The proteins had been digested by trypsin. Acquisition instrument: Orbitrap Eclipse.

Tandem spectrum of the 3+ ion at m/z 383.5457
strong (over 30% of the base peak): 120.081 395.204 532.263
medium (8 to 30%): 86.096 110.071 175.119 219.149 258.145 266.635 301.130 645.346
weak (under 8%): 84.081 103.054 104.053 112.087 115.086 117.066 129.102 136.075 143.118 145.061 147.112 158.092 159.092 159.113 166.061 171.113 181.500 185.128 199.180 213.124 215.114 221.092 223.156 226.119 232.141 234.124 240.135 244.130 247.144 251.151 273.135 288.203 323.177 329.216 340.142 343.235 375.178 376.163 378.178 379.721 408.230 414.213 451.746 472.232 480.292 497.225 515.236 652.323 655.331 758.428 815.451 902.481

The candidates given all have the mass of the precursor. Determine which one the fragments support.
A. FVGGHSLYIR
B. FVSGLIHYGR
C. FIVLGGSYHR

B.

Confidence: firm, 99%
Labelled peaks: y1 (175.119), y2 (232.141), y3 (395.204), y4 (532.263), y4++ (266.635), y5 (645.346), y5++ (323.177), y6 (758.428), y6++ (379.721), y7 (815.451), y7++ (408.230), y8 (902.481), y8++ (451.746), b2 (247.144), y1-NH3 (158.092), y2-NH3 (215.114), y3-NH3 (378.178), y4-NH3 (515.236), a2 (219.149), internal SG-CO (117.066), internal GL-CO (143.118), internal SG (145.061), internal GL (171.113), internal YG (221.092), internal IH-CO (223.156), internal VSG-H2O (226.119), internal SGL-H2O (240.135), internal VSG (244.130), internal IH (251.151), internal SGL (258.145), internal HY-CO (273.135), internal HY (301.130), internal IHY (414.213), imm. L/I (86.096), imm. H (110.071), imm. R-NH3 (112.087), imm. F (120.081), imm. Y (136.075)